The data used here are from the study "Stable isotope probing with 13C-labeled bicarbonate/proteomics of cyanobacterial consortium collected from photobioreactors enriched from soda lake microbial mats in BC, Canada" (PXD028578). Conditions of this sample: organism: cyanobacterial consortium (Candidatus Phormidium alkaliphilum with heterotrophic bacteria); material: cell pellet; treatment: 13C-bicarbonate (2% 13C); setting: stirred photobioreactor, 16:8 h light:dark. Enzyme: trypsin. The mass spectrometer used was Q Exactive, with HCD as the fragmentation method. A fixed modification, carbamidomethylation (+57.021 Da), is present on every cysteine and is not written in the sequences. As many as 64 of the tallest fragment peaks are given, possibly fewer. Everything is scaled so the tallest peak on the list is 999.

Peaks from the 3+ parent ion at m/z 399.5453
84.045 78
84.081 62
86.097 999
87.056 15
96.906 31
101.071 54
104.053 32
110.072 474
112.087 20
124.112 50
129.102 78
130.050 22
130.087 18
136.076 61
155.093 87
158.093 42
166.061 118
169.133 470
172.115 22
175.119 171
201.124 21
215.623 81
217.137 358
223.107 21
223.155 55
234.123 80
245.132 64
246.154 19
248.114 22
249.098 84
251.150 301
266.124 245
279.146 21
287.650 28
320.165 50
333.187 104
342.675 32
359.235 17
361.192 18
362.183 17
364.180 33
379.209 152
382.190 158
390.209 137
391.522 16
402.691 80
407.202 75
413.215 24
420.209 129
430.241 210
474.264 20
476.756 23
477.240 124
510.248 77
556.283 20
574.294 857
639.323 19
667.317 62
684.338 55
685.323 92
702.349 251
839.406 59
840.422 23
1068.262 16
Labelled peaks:
y(1)	175.119
y(3)	333.187
y(4)	390.209
y(5)	477.240
y(6)	574.294
y(6) 2+	287.650
y(7)	702.349
y(8)	839.406
y(8) 2+	420.209
y(9) 2+	476.756
b(2)	245.132
y(1)-NH3	158.093
y(6)-H2O	556.283
y(7)-H2O	684.338
y(7)-NH3	685.323
y(7)-H2O 2+	342.675
a(2)	217.137
int(IH-CO)	223.155
int(IH)	251.150
int(HQ)	266.124
int(IHQ)	379.209
int(MIH)	382.190
int(MIHQ)	510.248
imm Q-NH3	84.045
imm L/I	86.097
imm Q	101.071
imm M	104.053
imm H	110.072
imm R-NH3	112.087
Top hit: IMIHQPSGGTR - near certain, 99%
Modifications: none | Calculated monoisotopic mass: 1195.6132 Da | Precursor error: +0.7 ppm | Backbone bonds with an ion: 8 of 10 | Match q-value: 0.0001 | Stretches of unproven order: I1-M2, G9-T10